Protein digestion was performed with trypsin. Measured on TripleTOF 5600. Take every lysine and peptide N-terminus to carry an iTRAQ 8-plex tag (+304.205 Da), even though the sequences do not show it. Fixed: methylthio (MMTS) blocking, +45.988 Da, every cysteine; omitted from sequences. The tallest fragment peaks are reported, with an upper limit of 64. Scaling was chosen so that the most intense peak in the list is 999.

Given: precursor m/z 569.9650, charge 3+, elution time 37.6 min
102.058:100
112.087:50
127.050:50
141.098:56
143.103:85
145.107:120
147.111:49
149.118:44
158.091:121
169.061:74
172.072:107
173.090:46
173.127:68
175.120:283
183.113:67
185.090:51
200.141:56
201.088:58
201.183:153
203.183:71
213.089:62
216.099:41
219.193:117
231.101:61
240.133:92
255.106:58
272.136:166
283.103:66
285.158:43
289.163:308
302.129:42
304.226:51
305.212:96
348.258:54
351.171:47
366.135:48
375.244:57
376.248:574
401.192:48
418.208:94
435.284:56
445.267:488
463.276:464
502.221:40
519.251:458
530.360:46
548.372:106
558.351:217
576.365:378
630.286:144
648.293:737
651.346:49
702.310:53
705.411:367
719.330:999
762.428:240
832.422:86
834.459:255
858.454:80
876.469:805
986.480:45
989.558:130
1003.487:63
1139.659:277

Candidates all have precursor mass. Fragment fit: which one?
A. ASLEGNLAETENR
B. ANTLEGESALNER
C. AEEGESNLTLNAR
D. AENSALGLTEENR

ASLEGNLAETENR, option A.

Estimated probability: 99%
Fragment matches: y6 719.330; b6 876.469; y5 648.293; b1 376.248; b2-H2O 445.267; b2 463.276; y4 519.251; b3 576.365; b4 705.411; y2 289.163; y1 175.120; b5 762.428; b3-H2O 558.351; y2-NH3 272.136; y5-H2O 630.286; b7 989.558; y1-NH3 158.091; internal-GN 172.072; a3 548.372; whole tag 305.212; y3 418.208; y7 832.422; b6-H2O 858.454; y9 1003.487; internal-AE 201.088; a2 435.284; a1 348.258; y6-NH3 702.310; imm(R-NH3) 112.087; y6-H2O^2 351.171; internal-AE-CO 173.090; internal-GNL 285.158; y4-NH3 502.221